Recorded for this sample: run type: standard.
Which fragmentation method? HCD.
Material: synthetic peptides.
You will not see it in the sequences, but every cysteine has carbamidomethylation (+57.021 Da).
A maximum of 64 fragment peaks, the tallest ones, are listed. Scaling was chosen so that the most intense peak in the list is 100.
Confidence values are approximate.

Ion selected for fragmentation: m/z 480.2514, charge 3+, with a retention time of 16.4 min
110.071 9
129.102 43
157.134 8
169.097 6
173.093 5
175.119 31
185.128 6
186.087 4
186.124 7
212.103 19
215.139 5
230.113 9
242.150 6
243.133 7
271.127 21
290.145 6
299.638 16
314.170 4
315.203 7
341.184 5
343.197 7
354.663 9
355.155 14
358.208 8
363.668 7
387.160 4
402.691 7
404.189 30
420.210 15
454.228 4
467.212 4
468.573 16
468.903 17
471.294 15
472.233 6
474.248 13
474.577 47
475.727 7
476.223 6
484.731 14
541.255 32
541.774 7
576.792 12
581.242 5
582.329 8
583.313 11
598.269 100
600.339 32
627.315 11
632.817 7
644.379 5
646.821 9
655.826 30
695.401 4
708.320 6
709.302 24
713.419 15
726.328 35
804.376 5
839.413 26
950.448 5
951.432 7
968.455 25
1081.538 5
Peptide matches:
* KGTAIELQGHNDR (confidence 99%)
Mass error: -0.0 ppm; Precursor neutral mass: 1437.732 Da; Order taken from the database: none
Fragment matches:
- 175.119: y1
- 290.145: y2
- 404.189: y3
- 271.127: y4++
- 598.269: y5
- 299.638: y5++
- 726.328: y6
- 363.668: y6++
- 839.413: y7
- 420.210: y7++
- 968.455: y8
- 484.731: y8++
- 1081.538: y9
- 576.792: y10++
- 627.315: y11++
- 655.826: y12++
- 186.124: b2
- 358.208: b4
- 471.294: b5
- 600.339: b6
- 713.419: b7
- 632.817: b12++
- 387.160: y3-NH3
- 581.242: y5-NH3
- 708.320: y6-H2O
- 709.302: y6-NH3
- 354.663: y6-H2O++
- 355.155: y6-NH3++
- 950.448: y8-H2O
- 951.432: y8-NH3
- 475.727: y8-H2O++
- 476.223: y8-NH3++
- 646.821: y12-H2O++
- 169.097: b2-NH3
- 341.184: b4-NH3
- 582.329: b6-H2O
- 583.313: b6-NH3
- 474.248: prec-H2O+++
- 474.577: prec-NH3+++
- 157.134: int(AI-CO)
- 173.093: int(TA)
- 185.128: int(AI)
- 186.087: int(QG)
- 212.103: int(GTA-H2O)
- 215.139: int(IE-CO)
- 230.113: int(GTA)
- 242.150: int(LQ)
- 243.133: int(IE)
- 314.170: int(AIE)
- 343.197: int(GTAI)
- 110.071: imm H